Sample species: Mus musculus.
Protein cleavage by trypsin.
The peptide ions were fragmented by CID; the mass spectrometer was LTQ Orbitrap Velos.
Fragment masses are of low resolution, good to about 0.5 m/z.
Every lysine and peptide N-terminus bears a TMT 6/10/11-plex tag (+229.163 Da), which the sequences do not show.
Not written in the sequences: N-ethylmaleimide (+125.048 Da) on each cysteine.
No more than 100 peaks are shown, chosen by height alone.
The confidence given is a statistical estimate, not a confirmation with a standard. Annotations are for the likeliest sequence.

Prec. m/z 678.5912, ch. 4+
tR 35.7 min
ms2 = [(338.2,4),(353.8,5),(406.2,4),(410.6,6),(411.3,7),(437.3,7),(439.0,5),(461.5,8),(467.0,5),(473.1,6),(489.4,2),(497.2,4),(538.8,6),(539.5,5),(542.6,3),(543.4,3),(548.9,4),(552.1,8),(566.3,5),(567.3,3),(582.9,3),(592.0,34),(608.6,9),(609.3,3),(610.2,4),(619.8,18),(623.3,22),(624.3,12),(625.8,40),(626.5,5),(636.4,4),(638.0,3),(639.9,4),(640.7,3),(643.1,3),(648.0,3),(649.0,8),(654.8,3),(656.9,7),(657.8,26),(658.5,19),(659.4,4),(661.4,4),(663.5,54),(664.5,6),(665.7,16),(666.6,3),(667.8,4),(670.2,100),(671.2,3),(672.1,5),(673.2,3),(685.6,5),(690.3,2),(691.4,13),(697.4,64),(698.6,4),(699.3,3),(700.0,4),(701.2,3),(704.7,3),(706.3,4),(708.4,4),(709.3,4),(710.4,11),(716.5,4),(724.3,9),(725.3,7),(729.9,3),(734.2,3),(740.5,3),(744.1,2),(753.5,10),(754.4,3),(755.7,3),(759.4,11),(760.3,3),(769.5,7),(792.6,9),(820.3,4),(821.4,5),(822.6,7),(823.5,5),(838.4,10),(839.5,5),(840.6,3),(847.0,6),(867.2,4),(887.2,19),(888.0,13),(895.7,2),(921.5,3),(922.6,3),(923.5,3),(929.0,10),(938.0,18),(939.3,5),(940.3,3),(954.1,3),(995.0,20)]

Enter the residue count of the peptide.
The peptide is 21 residues long.

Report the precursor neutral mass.
Take the m/z, subtract 1.00728, multiply what remains by 4, and you get 2710.336 Da.

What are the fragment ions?
338.2	y2
437.3	y3
566.3	y4
623.3	y5
724.3	y6
838.4	y7
939.3	y8
552.1	b8(2+)
608.6	b9(2+)
657.8	b10(2+)
887.2	b13(2+)
592.0	b13(3+)
625.8	b14(3+)
663.5	b15(3+)
697.4	b16(3+)
649.0	y10(2+) or b10-18(2+)
839.5	y7 iso1
940.3	y8 iso1

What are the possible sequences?
VLHEAEGHIVTCETNTGEVYR
Probability correct: 99%
Not ruled out: none found

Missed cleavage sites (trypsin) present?
The peptide contains none.

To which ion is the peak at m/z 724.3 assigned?
m/z 724.3 is y6: the last 6 residues (TGEVYR), charge 1+.